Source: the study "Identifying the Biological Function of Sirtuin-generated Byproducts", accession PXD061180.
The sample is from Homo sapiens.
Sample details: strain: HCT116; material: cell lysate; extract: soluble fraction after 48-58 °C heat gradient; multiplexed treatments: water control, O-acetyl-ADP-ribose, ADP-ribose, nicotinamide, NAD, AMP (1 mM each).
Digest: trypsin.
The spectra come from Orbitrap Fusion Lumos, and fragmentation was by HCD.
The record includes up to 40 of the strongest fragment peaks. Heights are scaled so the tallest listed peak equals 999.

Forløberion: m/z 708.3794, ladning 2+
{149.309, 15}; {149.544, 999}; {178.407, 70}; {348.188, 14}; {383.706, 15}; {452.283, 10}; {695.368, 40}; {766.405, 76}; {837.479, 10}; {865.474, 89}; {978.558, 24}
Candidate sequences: {"[+304.2071]-FQDAVLANSF": "99%"}
Calculated monoisotopic mass: 1414.7417 Da; Precursor error: +1.8 ppm; Explained intensity: 18%; Backbone bonds with an ion: 5 of 9; Protein: E3 ubiquitin-protein ligase UBR4 (UBR4, Q5T4S7); Protein's organism: Homo sapiens; Neutral mass: 1414.744 Da; Order not shown by the fragments: Q2-D3, A7-F10
Peak identities:
452.28 → b1
695.37 → b3
766.41 → b4
865.47 → b5
978.56 → b6
837.48 → a5